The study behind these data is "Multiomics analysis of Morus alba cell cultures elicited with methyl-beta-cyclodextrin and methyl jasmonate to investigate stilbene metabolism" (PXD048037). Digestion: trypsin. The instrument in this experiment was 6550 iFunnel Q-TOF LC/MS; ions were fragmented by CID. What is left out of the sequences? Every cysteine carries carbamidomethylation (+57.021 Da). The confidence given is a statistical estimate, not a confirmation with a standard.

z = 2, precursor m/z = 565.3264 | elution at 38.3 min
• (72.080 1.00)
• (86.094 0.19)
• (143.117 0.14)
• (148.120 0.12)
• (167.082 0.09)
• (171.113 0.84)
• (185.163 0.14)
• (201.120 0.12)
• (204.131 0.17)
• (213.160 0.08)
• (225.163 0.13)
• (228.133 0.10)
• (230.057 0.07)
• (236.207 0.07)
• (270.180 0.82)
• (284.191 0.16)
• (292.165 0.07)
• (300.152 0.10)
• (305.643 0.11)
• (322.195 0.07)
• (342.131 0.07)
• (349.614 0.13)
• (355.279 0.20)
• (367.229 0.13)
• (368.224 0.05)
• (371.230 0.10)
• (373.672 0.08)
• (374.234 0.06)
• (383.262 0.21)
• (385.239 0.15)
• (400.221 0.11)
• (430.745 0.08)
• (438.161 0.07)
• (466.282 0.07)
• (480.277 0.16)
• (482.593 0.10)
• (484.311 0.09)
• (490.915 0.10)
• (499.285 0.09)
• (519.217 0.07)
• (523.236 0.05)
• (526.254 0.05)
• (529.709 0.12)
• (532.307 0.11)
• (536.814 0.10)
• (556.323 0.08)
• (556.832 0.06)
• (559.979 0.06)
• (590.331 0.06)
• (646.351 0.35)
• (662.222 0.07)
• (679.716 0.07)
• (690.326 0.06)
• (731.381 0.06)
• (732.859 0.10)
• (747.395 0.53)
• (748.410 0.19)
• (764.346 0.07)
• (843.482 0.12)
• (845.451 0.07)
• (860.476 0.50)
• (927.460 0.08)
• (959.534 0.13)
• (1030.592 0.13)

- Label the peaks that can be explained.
  - y2 +GK, 204.131
- y4 +GL, 374.234
- y6 +AS, 532.307
- y8 +GG, 646.351
- y9 +T, 747.395
- y10 +I, 860.476
- y10++, 430.745
- y11 +V, 959.534
- y11++, 480.277
- y12 +A, 1030.592
- b2 +VA, 171.113
- b3 +V, 270.180
- b4 +I, 383.262
- b5 +T, 484.311
- a2, 143.117
- prec-H2O++, 556.323
- int(VI-CO), 185.163
- int(VI), 213.160
- int(GLG), 228.133
- imm. V, 72.080
- imm. L/I, 86.094

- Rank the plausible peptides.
  VAVITGGASGLGK
Match probability: 90%

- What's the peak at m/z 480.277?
  It is y11++ at m/z 480.277: the last 11 residues (VITGGASGLGK), charge 2+.

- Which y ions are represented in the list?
  y2, y4, y6, y8, y9, y10, y11 and y12.

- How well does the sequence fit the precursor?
  Calculation gives m/z 565.3324, hence an error of -10.6 ppm.

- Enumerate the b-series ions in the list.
  b2, b3, b4 and b5.